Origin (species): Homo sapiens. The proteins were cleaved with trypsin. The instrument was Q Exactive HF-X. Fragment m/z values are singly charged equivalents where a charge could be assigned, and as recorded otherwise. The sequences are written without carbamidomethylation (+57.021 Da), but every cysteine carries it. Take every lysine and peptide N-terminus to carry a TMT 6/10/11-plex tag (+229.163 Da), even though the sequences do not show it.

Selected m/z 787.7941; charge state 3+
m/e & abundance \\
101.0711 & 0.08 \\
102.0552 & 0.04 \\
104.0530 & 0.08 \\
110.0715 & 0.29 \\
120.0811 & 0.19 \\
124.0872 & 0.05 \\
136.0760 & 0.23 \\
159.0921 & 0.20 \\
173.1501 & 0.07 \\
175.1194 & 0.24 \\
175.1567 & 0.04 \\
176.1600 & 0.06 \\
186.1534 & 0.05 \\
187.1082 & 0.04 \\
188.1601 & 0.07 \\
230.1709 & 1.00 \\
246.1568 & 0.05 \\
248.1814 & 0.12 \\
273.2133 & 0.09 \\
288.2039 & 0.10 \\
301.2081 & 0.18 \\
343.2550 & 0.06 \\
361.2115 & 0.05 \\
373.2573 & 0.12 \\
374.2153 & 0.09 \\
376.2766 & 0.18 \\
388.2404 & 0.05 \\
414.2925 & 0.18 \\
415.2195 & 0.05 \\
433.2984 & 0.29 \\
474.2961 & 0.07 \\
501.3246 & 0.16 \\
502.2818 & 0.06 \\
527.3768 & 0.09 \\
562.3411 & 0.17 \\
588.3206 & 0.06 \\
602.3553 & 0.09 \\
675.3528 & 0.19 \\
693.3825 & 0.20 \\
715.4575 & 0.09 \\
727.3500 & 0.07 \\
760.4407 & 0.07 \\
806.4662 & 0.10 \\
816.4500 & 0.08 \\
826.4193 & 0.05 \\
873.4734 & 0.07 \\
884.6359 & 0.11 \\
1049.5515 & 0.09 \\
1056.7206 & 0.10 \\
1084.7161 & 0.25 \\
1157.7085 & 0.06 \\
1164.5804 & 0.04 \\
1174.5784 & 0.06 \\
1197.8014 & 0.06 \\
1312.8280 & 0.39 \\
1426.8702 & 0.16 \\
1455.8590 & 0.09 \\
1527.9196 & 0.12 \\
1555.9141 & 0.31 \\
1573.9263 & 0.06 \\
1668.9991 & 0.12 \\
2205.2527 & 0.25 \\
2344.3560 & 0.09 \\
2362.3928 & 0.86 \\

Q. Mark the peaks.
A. y1 376.2766, y2 433.2984, y3 562.3411, y4 693.3825, y5 806.4662, y7 1049.5515, y8 1164.5804, b1 301.2081, b2 414.2925, b3 527.3768, b4 884.6359, b6 1084.7161, b7 1197.8014, b8 1312.8280, b9 1426.8702, b10 1555.9141, b11 1668.9991, a1 273.2133, a6 1056.7206, a10 1527.9196, immonium E 102.0552, immonium M 104.0530, intact tag 230.1709

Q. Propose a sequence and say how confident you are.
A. ALIKAELDNELMEGK (confidence 99%)

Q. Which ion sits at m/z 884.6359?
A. Peak at m/z 884.6359, assigned b4: the first 4 residues (ALIK), charge 1+.

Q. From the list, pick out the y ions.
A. y1, y2, y3, y4, y5, y7 and y8.